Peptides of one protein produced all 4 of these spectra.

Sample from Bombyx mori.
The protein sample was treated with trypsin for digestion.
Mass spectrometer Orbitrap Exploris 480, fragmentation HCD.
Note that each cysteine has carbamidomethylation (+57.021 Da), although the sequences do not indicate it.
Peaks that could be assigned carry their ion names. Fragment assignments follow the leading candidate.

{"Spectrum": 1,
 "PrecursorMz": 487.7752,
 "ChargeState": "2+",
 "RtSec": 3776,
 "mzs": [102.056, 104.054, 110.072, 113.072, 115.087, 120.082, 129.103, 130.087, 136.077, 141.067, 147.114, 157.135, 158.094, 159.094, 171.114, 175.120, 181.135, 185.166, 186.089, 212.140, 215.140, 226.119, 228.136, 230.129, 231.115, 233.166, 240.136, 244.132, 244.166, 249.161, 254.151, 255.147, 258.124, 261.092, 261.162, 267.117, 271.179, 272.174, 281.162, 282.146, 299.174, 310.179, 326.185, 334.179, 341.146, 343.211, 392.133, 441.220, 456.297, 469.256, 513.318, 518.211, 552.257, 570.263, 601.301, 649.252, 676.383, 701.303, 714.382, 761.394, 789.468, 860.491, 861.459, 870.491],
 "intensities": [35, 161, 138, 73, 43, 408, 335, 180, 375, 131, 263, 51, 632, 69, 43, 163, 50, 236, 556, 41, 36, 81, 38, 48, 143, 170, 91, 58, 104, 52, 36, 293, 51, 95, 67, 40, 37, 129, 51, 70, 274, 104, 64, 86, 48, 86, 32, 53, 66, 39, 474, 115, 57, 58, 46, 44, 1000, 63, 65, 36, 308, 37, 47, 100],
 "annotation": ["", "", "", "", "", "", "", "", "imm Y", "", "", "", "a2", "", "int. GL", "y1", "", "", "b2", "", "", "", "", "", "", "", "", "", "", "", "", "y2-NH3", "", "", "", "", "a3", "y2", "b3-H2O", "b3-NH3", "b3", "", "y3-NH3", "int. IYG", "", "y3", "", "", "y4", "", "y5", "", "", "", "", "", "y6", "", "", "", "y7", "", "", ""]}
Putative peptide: NAIYGLAPR
P(correct): 0.99

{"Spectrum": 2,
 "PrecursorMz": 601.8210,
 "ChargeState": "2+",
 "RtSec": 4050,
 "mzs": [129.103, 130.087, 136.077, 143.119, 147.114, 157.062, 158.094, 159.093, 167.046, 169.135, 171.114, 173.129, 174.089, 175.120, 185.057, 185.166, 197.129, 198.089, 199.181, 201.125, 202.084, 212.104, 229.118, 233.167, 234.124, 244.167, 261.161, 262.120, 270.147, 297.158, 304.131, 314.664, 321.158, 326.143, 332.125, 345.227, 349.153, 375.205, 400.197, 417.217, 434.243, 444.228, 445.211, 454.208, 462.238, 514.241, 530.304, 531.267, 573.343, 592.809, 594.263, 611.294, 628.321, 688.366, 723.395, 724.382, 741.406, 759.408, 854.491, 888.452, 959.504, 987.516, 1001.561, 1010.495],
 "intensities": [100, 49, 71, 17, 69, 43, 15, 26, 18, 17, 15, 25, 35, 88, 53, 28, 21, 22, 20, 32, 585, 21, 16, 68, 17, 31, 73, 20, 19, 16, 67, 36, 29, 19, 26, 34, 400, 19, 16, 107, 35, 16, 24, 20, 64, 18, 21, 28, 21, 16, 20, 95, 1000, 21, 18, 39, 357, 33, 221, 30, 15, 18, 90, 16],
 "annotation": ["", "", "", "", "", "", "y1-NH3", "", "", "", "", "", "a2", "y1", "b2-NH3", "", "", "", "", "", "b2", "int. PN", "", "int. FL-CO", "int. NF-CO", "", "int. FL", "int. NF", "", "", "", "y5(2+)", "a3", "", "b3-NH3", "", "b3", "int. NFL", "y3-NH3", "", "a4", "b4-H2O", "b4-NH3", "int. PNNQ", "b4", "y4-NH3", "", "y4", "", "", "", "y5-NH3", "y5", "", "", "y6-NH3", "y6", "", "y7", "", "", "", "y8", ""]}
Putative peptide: SNFLLPNNQR
P(correct): 0.99

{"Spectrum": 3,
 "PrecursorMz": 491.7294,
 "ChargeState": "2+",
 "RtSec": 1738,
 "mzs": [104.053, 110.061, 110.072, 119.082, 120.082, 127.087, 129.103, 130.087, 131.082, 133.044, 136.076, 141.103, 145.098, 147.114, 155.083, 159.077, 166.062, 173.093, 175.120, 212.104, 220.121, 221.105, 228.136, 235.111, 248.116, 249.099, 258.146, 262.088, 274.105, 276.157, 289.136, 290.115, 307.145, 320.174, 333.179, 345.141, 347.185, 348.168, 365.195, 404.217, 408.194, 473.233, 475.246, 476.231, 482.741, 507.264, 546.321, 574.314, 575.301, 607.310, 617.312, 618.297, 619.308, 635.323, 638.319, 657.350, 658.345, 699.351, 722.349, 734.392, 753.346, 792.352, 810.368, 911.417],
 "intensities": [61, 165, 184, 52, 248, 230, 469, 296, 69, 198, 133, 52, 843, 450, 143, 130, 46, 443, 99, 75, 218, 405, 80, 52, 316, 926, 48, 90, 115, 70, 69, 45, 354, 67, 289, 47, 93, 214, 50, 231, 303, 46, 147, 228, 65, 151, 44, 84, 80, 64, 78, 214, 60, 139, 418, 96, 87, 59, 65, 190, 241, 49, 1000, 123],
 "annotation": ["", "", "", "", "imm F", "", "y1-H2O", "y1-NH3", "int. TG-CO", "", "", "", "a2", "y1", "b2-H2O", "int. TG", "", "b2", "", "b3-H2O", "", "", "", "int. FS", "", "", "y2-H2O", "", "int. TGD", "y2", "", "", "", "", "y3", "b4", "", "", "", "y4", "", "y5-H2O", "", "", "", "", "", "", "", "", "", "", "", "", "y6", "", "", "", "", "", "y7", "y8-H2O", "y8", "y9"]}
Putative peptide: ATGDFSAGEK
P(correct): 0.99

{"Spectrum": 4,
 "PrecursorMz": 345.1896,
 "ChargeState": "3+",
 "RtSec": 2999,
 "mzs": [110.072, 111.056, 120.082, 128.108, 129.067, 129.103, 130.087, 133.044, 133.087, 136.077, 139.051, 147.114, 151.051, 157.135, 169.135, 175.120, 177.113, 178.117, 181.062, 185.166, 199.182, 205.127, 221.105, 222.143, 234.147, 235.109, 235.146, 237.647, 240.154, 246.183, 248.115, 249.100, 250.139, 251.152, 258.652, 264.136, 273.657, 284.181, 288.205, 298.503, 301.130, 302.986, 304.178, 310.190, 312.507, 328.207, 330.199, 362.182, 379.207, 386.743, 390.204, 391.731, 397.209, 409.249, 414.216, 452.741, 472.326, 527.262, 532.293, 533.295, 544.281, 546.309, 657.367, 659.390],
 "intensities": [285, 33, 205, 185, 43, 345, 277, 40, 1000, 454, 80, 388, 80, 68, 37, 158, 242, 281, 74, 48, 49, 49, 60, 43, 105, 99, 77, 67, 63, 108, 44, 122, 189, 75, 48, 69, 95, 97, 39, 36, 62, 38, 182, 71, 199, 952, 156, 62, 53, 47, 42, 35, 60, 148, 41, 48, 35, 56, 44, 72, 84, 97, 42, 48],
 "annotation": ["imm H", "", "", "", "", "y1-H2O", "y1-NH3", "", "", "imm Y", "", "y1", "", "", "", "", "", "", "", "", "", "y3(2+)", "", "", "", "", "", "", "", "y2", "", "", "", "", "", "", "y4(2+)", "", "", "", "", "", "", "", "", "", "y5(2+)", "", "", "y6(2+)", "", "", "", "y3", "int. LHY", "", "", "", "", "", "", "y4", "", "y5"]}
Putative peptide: NM[Oxidation]LLHYVK
P(correct): 0.99

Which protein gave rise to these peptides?
Dipeptidyl peptidase 3 (101739960, A0A8R1WH64).

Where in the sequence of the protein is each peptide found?
SNFLLPNNQR (50-59), NAIYGLAPR (195-203), NMLLHYVK (317-324), ATGDFSAGEK (667-676).

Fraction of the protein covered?
Coverage by residue: 37 of 766 (5%).